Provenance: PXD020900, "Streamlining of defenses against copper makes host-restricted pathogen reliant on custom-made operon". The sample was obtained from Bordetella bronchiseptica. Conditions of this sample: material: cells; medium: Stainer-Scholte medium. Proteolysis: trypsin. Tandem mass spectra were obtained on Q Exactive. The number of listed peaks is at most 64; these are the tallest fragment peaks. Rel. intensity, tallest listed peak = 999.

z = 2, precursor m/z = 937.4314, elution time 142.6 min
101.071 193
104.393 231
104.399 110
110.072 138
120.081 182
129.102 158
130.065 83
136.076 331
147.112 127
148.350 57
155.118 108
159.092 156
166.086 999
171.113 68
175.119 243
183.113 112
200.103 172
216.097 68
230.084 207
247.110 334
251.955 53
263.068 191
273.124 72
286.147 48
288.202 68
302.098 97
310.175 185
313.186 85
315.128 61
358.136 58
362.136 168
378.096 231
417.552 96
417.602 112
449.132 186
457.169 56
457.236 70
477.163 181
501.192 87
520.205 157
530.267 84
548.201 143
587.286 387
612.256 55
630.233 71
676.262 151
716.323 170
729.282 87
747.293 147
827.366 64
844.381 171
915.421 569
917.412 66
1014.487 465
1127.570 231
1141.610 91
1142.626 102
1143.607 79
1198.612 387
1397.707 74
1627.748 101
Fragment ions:
147.112  y(1)
310.175  y(2)
530.267  y(4)
587.286  y(5)
716.323  y(6)
844.381  y(7)
915.421  y(8)
1014.487  y(9)
1127.570  y(10)
1198.612  y(11)
1397.707  y(13)
1627.748  y(15)
247.110  b(2)
362.136  b(3)
477.163  b(4)
548.201  b(5)
676.262  b(6)
747.293  b(7)
129.102  y(1)-H2O
827.366  y(7)-NH3
183.113  b(2)-CH4SO
612.256  b(6)-CH4SO
729.282  b(7)-H2O
520.205  a(5)
171.113  internal VA
200.103  internal AQ
263.068  internal M(+15.99)D
302.098  internal DDA
313.186  internal QAI
315.128  internal DAQ
378.096  internal M(+15.99)DD
449.132  internal M(+15.99)DDA
101.071  imm Q
136.076  imm Y
Peptide candidates:
1) VM(+15.99)DDAQAIVAQEGGYYK (prob. 99%)
Modified residues: oxidation on M2
Chemical formula: C81H124N20O29S
Precursor error: -4.3 ppm
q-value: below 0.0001
From protein: NMT1/THI5-like protein (L490_2849, A0ABR4RBE6)
Taxon: Bordetella bronchiseptica
Observed mass: 1872.848 Da
Order taken from the database: V1-M2, G14-Y15